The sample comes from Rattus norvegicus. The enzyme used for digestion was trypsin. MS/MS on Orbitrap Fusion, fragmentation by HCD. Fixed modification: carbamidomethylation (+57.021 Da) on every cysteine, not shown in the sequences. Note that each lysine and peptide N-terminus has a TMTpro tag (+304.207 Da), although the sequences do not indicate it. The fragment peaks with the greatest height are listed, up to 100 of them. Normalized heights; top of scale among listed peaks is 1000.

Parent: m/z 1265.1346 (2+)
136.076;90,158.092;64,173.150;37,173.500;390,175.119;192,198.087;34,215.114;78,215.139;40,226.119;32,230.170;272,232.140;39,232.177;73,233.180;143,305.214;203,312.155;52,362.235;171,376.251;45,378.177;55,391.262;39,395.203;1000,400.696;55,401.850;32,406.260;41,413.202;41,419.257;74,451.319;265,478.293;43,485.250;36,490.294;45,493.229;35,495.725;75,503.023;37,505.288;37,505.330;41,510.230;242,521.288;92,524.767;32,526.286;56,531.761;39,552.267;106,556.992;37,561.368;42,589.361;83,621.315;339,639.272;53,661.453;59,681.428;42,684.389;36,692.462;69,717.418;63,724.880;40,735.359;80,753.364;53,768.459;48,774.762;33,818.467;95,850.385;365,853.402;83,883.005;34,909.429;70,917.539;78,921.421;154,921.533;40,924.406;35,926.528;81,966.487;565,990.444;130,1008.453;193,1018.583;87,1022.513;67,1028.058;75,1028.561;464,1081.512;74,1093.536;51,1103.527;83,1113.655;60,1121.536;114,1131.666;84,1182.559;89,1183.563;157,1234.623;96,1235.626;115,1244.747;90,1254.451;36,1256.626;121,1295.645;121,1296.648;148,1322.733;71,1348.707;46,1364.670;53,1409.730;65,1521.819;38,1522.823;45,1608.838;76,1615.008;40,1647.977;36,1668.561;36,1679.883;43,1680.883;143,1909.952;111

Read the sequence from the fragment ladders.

The neutral mass of the precursor (m/z 1265.1346, 2+) is 2528.255 Da.

y ladder as read from the C-terminus, with water plus a proton (19.018) as the base:
y1 175.119: +156.101 = R
y2 232.140: +57.021 = G
y3 395.203: +163.063 = Y
y4 510.230: +115.027 = D
y5 639.272: +129.042 = E
y7 853.402: +214.130 = possibly L/I + T
y8 966.487: +113.085 = L/I
y9 1081.512: +115.025 = D
y10 1182.559: +101.047 = T
y11 1295.645: +113.086 = L/I
y13 1521.819: +226.174 = tentatively L/I + L/I
y14 1608.838: +87.019 = S
y15 1679.883: +71.045 = A
Last y ion to whole peptide (MH+): 849.38 = a stretch that the mass alone does not identify

b ions: N-terminus first, starting mass one proton (1.007):
b1 362.235: +361.228 = G with the terminal +304.21
b2 419.257: +57.022 = G
b4 621.315: +202.058 = possibly A + M, or D + S
b5 735.359: +114.044 = N
b6 850.385: +115.026 = D
b7 921.421: +71.036 = A
b8 1008.453: +87.032 = S
b9 1121.536: +113.083 = L/I
b10 1234.623: +113.087 = L/I

What the steps support is GG{202.058}NDASLLLTDL{214.130}EDYGR; they leave the rest open. Mass does not tell L from I, so L stands for either.

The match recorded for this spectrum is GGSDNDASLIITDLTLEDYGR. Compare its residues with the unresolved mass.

SD weighs 202.059, for the gap of 202.058.
TL weighs 214.132, for the gap of 214.130.
Peptide mass: 2528.257 Da (calculated).

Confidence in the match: almost certain
Peaks accounted for: imm(Y) at 136.076 | y1-NH3 at 158.092 | y1 at 175.119 | y2-NH3 at 215.114 | internal IT at 215.139 | y2 at 232.140 | whole tag at 305.214 | b1 at 362.235 | y3-NH3 at 378.177 | a2 at 391.262 | y3 at 395.203 | b2 at 419.257 | a3 at 478.293 | y4 at 510.230 | b4 at 621.315 | y5 at 639.272 | b5 at 735.359 | b6 at 850.385 | y7 at 853.402 | b7 at 921.421 | y8 at 966.487 | b8-H2O at 990.444 | b8 at 1008.453 | y9 at 1081.512 | a9 at 1093.536 | b9-H2O at 1103.527 | b9 at 1121.536 | y10 at 1182.559 | b10 at 1234.623 | b10+i at 1235.626 | precursor-NH3^2 at 1256.626 | y11 at 1295.645 | y11+i at 1296.648 | y13 at 1521.819 | y13+i at 1522.823 | y14 at 1608.838 | y15 at 1679.883